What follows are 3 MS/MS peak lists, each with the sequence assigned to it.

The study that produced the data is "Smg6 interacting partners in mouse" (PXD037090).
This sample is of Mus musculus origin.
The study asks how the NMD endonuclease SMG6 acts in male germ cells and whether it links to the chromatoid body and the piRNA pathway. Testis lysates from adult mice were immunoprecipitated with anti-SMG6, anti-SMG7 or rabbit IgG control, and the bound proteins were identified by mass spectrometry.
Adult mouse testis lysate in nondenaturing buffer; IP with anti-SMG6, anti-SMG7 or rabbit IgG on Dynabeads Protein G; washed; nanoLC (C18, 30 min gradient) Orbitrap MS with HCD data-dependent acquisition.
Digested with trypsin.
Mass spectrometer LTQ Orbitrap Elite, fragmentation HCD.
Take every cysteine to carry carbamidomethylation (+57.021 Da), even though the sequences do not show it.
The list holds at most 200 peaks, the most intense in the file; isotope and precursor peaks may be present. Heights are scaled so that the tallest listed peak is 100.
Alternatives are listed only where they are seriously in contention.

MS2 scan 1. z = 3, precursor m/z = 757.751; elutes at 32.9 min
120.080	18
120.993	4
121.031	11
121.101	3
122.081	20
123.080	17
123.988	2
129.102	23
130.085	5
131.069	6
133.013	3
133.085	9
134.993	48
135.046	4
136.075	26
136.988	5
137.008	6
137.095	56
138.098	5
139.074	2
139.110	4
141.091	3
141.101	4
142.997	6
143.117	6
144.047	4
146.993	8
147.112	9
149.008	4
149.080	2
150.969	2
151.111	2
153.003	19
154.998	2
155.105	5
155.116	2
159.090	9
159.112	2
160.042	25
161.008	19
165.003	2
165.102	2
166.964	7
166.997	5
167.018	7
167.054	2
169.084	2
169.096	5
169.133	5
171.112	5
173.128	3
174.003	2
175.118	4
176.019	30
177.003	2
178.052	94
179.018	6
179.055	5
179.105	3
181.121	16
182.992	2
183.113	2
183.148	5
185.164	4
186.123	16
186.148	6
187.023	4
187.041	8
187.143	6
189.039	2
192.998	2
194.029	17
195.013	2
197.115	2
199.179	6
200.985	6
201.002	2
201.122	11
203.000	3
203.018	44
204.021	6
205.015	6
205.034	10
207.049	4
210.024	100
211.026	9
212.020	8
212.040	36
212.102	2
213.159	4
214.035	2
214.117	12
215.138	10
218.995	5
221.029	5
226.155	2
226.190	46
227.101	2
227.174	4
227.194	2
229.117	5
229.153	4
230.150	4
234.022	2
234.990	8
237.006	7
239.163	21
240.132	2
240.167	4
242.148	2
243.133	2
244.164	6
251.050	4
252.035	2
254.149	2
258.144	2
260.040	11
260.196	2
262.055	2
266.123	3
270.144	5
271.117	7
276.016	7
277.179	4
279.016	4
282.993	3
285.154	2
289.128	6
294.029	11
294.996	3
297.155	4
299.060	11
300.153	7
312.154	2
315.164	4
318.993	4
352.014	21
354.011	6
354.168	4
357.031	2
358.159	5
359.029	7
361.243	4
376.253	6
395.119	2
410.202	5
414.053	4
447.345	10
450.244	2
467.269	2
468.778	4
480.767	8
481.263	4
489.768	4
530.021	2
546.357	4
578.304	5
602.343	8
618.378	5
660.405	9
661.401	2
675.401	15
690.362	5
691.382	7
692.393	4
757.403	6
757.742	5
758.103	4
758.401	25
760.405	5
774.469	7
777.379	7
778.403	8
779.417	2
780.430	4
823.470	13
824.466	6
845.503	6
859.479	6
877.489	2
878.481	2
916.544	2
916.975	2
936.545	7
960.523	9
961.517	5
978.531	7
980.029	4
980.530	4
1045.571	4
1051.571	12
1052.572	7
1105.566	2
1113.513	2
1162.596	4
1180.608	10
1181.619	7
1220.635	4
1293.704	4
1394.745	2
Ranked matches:
* NVVHQLSVTLEDLYNGITKK (prob. 0.90)
Molecular formula: C101H167N27O32 | Calculated monoisotopic mass: 2270.2270 Da | Intensity explained: 16% | Cleavages seen: 15 of 19
Assignments: y1-H2O (129.102) | y1-NH3 (130.085) | Imm-Y (136.075) | y1 (147.112) | a2 (186.123) | b2 (214.117) | y3 (376.253) | b4 (450.244) | y8^2 (468.778) | b9-H2O^2 (480.767) | b9^2 (489.768) | y5 (546.357) | b5 (578.304) | y6 (660.405) | b6 (691.382) | p^3 (757.742) | b7-H2O (760.405) | y7 (823.470) | y7 13C (824.466) | b8-H2O (859.479) | b8 (877.489) | y8 (936.545) | b9-H2O (960.523) | b9 (978.531) | y17^2 (980.029) | y17^2 13C (980.530) | y9 (1051.571) | y9 13C (1052.572) | y10-H2O (1162.596) | y10 (1180.608) | y10 13C (1181.619) | y11 (1293.704) | y12 (1394.745)

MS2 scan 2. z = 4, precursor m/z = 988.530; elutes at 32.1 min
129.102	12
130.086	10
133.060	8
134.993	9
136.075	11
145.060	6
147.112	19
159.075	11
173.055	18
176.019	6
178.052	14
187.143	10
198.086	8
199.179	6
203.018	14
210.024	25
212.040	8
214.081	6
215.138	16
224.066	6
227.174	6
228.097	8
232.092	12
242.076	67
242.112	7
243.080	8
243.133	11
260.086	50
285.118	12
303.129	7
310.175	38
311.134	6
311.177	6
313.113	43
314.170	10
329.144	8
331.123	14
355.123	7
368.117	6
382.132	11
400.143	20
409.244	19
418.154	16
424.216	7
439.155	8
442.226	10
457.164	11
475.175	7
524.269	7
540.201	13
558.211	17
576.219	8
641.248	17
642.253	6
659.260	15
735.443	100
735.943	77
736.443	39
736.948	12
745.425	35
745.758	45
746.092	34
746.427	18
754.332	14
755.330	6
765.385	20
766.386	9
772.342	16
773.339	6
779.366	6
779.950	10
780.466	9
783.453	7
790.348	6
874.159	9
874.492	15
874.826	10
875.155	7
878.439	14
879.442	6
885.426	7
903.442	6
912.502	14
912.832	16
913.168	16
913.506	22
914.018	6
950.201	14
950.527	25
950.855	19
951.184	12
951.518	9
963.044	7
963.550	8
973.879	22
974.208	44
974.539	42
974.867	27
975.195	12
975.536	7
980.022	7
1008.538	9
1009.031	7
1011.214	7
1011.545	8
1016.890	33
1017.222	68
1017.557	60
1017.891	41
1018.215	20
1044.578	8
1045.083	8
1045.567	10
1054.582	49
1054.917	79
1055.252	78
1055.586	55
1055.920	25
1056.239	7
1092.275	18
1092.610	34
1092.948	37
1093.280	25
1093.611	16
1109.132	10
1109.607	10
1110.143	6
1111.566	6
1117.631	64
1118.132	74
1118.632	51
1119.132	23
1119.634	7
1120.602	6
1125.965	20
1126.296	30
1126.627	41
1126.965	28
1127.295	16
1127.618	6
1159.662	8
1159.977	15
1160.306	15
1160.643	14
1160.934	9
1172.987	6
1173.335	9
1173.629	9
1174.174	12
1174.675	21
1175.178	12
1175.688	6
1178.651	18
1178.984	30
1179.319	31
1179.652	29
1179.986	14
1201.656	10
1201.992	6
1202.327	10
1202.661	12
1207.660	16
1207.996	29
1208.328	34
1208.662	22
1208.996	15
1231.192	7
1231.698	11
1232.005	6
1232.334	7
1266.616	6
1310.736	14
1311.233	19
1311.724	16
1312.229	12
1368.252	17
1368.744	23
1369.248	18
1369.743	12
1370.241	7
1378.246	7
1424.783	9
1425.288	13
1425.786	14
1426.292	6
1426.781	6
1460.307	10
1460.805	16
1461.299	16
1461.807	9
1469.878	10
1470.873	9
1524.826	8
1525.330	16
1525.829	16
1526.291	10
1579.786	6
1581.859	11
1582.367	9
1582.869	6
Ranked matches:
* DGSASGTTLLEALDCILPPTRPTDKPLRLPLQDVYK (prob. 0.99)
Molecular formula: C174H288N46O56S | Calculated monoisotopic mass: 3950.0823 Da | Intensity explained: 77% | Cleavages seen: 20 of 35
Assignments: y1-H2O (129.102) | y1-NH3 (130.086) | Imm-Y (136.075) | a2 (145.060) | y1 (147.112) | internal SA (159.075) | b2 (173.055) | internal TL-CO (187.143) | internal LL-CO (199.179) | internal TL (215.138) | internal LL (227.174) | a3 (232.092) | b3-H2O (242.076) | b3-H2O 13C (243.080) | internal LE (243.133) | b3 (260.086) | a4 (303.129) | y2 (310.175) | y2 13C (311.177) | b4-H2O (313.113) | internal LEA (314.170) | b4 (331.123) | b5-H2O (400.143) | y3 (409.244) | b5 (418.154) | internal PTDK (442.226) | b6-H2O (457.164) | b6 (475.175) | y4 (524.269) | b7-H2O (558.211) | b7 (576.219) | b8-H2O (659.260) | y12^2 (735.443) | y12^2 13C (735.943) | y12^2 13C2 (736.443) | y12^2 13C3 (736.948) | y19^3 (745.425) | y19^3 13C (745.758) | y19^3 13C2 (746.092) | y19^3 13C3 (746.427) | b9-H2O (772.342) | b9-H2O 13C (773.339) | b9 (790.348) | y22^3 (874.159) | y22^3 13C (874.492) | y22^3 13C2 (874.826) | y22^3 13C3 (875.155) | b10-H2O (885.426) | b10 (903.442) | y23^3 (912.502) | y23^3 13C (912.832) | y23^3 13C2 (913.168) | y23^3 13C3 (913.506) | y24^3 (950.201) | y24^3 13C (950.527) | y24^3 13C2 (950.855) | y24^3 13C3 (951.184) | y25^3 (973.879) | y25^3 13C (974.208) | y25^3 13C2 (974.539) | y25^3 13C3 (974.867) | y26^3 (1016.890) | y26^3 13C (1017.222) | y26^3 13C2 (1017.557) | y26^3 13C3 (1017.891) | y27^3 (1054.582) | y27^3 13C (1054.917) | y27^3 13C2 (1055.252) | y27^3 13C3 (1055.586) | y28^3 (1092.275) | y28^3 13C (1092.610) | y28^3 13C2 (1092.948) | y28^3 13C3 (1093.280) | y19-NH3^2 (1109.132) | y19^2 (1117.631) | y19^2 13C (1118.132) | y19^2 13C2 (1118.632) | y19^2 13C3 (1119.132) | y29^3 (1125.965) | y29^3 13C (1126.296) | y29^3 13C2 (1126.627) | y29^3 13C3 (1126.965) | y20^2 (1174.174) | y20^2 13C (1174.675) | y20^2 13C2 (1175.178) | y20^2 13C3 (1175.688) | y31^3 (1178.651) | y31^3 13C (1178.984) | y31^3 13C2 (1179.319) | y31^3 13C3 (1179.652) | y32^3 (1207.660) | y32^3 13C (1207.996) | y32^3 13C2 (1208.328) | y32^3 13C3 (1208.662) | y22^2 (1310.736) | y22^2 13C (1311.233) | y22^2 13C2 (1311.724) | y22^2 13C3 (1312.229) | y23^2 (1368.252) | y23^2 13C (1368.744) | y23^2 13C2 (1369.248) | y23^2 13C3 (1369.743) | y24^2 (1424.783) | y24^2 13C (1425.288) | y24^2 13C2 (1425.786) | y24^2 13C3 (1426.292) | y25^2 (1460.307) | y25^2 13C (1460.805) | y25^2 13C2 (1461.299) | y25^2 13C3 (1461.807) | y12 (1469.878) | y12 13C (1470.873) | y26^2 (1524.826) | y26^2 13C (1525.330) | y26^2 13C2 (1525.829)

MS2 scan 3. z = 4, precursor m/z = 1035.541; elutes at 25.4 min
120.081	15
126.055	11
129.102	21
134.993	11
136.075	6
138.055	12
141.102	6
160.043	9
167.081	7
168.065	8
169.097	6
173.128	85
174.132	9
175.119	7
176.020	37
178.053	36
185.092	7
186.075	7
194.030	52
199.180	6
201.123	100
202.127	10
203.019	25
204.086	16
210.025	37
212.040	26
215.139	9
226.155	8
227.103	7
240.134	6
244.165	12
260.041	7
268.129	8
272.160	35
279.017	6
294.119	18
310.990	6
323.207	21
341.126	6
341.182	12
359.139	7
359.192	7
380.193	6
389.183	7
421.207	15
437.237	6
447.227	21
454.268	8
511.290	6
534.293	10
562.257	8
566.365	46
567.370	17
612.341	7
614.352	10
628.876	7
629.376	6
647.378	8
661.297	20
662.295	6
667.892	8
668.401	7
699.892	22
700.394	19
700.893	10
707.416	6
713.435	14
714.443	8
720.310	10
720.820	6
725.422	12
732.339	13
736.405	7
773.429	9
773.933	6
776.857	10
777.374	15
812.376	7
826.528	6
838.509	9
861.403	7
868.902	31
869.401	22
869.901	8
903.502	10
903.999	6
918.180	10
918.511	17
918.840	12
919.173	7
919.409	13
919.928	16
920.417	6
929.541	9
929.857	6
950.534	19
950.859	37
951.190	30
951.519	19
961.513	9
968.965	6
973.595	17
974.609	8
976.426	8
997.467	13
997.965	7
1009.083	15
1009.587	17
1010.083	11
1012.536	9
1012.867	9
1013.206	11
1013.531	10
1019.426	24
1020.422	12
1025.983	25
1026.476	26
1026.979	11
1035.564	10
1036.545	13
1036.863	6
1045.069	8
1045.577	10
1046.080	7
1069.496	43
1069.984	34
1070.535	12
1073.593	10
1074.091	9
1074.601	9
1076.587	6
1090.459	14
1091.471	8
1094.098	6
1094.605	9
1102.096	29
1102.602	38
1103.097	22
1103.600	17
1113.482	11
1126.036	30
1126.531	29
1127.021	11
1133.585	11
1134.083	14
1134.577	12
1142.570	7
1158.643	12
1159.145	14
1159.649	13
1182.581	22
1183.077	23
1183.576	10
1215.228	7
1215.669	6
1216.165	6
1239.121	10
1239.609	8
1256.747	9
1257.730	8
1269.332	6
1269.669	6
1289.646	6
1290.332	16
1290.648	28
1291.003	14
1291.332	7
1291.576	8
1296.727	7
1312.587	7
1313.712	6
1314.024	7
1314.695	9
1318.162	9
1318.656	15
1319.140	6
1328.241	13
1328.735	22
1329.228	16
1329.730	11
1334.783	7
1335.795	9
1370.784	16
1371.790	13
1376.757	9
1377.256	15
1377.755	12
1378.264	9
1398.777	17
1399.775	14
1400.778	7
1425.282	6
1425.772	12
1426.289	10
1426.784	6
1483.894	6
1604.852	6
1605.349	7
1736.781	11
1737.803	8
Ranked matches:
* TVAPSTCSKPTCPPPELLGGPSVFIFPPKPKDTLM(+15.99)ISR (prob. 0.90)
Molecular formula: C186H300N46O54S3 | Calculated monoisotopic mass: 4138.1305 Da | Intensity explained: 36% | Cleavages seen: 15 of 37
Assignments: Imm-F (120.081) | a2 (173.128) | a2 13C (174.132) | y1 (175.119) | b2 (201.123) | b2 13C (202.127) | a3 (244.165) | b3 (272.160) | internal PPK (323.207) | internal PTC-H2O (341.126) | internal PKD (341.182) | internal PTC (359.139) | internal PPPE (421.207) | internal PPEL (437.237) | internal PPPEL (534.293) | internal PPPELL (647.378) | internal PSTCSK (661.297) | internal PSTCSK 13C (662.295) | y12-CH4SO^2 (667.892) | y12^2 (699.892) | y12^2 13C (700.394) | y12^2 13C2 (700.893) | y6 (736.405) | y13^2 (773.429) | y13^2 13C (773.933) | y15^2 (903.502) | y15^2 13C (903.999) | y25^3 (918.180) | y25^3 13C (918.511) | y25^3 13C2 (918.840) | y25^3 13C3 (919.173) | y26^3 (950.534) | y8-H2O (961.513) | b18^2 (968.965) | b20^2 (1025.983) | y18^2 (1045.069) | y18^2 13C (1045.577) | y18^2 13C2 (1046.080) | y19^2 (1073.593) | y19^2 13C (1074.091) | y19^2 13C2 (1074.601) | y9 (1076.587) | y20^2 (1102.096) | y20^2 13C (1102.602) | y20^2 13C2 (1103.097) | y20^2 13C3 (1103.600) | y21^2 (1158.643) | y21^2 13C (1159.145) | y21^2 13C2 (1159.649) | y24^2 (1328.241) | y24^2 13C (1328.735) | y24^2 13C2 (1329.228) | y24^2 13C3 (1329.730) | y12-CH4SO (1334.783) | y12-CH4SO 13C (1335.795) | y25^2 (1376.757) | y25^2 13C (1377.256) | y25^2 13C2 (1377.755) | y25^2 13C3 (1378.264) | y12 (1398.777) | y12 13C (1399.775) | y12 13C2 (1400.778) | y26^2 (1425.282) | y26^2 13C (1425.772)